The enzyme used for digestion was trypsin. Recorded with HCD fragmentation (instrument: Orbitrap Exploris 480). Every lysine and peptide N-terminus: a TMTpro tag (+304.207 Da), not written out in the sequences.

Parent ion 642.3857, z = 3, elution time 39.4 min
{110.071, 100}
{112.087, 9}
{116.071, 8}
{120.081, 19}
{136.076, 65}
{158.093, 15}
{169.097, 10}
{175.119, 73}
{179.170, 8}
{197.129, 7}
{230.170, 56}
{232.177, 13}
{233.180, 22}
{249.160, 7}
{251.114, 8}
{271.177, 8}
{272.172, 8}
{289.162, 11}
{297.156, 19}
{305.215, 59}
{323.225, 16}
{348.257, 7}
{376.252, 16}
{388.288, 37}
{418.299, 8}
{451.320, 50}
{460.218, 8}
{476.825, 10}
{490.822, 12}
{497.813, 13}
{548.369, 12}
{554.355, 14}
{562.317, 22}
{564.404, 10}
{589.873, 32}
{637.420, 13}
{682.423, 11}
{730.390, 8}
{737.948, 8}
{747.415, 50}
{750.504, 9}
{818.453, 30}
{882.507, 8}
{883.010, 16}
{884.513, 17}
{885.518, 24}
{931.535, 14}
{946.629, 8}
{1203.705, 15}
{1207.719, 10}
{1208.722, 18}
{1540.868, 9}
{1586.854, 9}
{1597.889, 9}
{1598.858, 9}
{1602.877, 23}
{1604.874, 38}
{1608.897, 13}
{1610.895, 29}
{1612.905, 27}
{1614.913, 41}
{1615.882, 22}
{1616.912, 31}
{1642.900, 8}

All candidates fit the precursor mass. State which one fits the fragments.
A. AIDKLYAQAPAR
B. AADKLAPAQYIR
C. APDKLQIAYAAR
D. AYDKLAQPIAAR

Option B: AADKLAPAQYIR. Matched b and y fragment ions: 2 for A, 11 for B, 2 for C and 2 for D.

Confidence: 0.99
Labelled peaks: immonium R-17 = 112.09, immonium Y = 136.08, y(1)-17 = 158.09, y(1) = 175.12, y(2)-17 = 271.18, int. PAQ = 297.16, tag ion = 305.22, a(1) = 348.26, b(1) = 376.25, int. PAQY = 460.22, b(4)(2+) = 497.81, b(5)(2+) = 554.36, b(3) = 562.32, b(6)(2+) = 589.87, y(9)(2+) = 682.42, y(6)-17 = 730.39, b(9)(2+) = 737.95, y(6) = 747.42, y(7) = 818.45, y(8) = 931.54